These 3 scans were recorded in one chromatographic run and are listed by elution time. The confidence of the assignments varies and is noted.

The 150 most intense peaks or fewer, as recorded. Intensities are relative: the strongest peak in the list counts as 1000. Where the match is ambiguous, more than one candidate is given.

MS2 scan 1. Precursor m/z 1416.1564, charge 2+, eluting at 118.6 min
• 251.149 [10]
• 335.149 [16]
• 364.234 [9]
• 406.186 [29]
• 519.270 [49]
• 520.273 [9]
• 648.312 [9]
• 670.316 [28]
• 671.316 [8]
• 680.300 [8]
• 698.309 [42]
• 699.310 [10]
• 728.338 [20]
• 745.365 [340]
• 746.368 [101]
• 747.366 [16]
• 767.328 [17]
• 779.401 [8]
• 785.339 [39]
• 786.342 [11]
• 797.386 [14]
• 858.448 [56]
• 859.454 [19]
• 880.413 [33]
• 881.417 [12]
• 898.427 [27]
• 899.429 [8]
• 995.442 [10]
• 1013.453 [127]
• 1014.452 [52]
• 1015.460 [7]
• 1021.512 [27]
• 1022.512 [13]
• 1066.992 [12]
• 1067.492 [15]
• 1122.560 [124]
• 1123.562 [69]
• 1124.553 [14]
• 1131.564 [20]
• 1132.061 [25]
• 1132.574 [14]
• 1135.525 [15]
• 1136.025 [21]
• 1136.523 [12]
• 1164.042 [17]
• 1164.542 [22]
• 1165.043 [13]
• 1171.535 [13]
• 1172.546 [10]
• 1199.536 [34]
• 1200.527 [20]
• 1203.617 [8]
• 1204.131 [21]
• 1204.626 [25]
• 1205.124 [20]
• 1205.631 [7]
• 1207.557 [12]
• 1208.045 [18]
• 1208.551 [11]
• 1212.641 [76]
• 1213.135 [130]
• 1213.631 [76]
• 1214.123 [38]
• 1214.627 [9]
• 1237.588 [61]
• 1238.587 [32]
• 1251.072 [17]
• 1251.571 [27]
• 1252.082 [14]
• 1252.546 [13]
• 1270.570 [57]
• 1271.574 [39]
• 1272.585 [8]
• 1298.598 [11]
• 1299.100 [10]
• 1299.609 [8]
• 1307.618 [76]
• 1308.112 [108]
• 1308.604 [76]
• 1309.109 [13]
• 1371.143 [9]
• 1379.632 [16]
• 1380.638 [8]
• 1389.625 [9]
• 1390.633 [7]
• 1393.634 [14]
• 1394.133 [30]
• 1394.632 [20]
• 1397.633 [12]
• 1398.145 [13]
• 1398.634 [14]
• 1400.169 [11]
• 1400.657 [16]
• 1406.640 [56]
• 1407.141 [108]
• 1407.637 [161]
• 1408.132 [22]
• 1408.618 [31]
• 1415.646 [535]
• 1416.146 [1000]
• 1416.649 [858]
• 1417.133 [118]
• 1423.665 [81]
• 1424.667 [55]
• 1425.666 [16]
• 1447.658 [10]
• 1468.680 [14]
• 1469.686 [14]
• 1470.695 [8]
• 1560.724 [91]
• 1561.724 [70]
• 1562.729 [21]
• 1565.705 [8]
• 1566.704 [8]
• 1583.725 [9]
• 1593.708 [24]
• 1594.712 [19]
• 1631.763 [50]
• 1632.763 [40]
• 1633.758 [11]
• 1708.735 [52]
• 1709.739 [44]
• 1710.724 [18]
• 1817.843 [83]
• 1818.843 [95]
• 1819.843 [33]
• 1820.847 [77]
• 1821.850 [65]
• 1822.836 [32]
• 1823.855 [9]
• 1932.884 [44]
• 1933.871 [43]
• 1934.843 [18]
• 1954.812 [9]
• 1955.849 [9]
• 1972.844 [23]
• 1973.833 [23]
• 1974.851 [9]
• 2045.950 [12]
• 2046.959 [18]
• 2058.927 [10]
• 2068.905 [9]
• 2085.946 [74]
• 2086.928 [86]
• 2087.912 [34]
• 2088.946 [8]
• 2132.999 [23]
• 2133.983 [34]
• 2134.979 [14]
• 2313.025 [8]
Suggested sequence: not identified
Measured neutral mass: 2830.298 Da

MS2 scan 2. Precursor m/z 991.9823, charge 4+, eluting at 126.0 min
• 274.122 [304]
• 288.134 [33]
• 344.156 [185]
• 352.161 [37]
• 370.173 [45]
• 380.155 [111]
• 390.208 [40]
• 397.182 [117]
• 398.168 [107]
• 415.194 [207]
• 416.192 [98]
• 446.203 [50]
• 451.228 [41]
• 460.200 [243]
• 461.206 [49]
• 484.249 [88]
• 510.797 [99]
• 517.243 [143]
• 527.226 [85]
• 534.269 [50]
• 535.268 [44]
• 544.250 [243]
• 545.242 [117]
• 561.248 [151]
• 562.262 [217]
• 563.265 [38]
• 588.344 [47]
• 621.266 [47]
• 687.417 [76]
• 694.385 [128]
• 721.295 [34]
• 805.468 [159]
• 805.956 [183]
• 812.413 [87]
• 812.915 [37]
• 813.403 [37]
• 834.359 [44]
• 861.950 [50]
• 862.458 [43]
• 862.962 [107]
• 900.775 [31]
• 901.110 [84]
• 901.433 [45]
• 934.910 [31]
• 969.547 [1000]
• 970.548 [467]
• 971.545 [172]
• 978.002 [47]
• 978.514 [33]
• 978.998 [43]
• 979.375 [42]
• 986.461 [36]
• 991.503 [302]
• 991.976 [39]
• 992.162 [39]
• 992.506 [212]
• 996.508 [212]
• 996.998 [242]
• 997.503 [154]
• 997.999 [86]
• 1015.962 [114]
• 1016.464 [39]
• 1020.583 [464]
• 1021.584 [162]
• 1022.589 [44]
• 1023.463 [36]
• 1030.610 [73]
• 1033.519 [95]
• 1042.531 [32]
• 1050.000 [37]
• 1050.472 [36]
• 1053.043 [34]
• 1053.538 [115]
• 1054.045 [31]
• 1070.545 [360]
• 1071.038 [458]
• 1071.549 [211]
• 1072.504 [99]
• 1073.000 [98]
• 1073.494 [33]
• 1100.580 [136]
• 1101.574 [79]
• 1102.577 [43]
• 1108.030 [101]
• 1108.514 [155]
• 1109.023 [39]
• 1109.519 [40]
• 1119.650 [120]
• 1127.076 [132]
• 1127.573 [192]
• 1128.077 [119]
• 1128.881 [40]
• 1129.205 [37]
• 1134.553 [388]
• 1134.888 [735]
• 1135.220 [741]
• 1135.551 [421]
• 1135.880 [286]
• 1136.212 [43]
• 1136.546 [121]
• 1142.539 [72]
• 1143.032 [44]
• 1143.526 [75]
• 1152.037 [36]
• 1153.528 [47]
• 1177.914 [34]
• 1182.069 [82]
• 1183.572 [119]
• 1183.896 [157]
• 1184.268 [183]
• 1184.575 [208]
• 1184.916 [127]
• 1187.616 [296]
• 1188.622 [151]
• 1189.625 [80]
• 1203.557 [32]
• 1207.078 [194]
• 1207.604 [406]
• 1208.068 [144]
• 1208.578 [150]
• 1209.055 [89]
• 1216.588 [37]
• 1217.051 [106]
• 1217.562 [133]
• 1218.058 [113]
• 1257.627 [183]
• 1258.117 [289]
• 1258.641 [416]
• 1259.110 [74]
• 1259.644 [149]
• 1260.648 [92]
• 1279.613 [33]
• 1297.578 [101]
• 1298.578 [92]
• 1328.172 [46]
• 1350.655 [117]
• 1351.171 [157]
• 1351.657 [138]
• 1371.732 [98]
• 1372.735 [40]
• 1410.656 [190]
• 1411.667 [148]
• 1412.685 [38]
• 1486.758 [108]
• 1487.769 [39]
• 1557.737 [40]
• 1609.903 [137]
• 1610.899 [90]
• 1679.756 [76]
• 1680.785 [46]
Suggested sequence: no reliable match
Measured neutral mass: 3963.900 Da

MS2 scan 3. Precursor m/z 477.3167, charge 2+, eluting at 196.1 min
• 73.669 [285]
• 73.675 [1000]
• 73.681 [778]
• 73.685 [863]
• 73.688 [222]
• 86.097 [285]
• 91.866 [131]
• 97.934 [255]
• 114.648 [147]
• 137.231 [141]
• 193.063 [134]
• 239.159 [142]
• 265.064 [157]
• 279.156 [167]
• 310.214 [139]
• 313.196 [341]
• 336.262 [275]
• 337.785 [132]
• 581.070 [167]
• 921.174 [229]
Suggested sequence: no reliable match
Measured neutral mass: 952.619 Da

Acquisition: Sample from Nematostella vectensis. The proteins had been digested by trypsin. Recorded with HCD fragmentation (instrument: Q Exactive).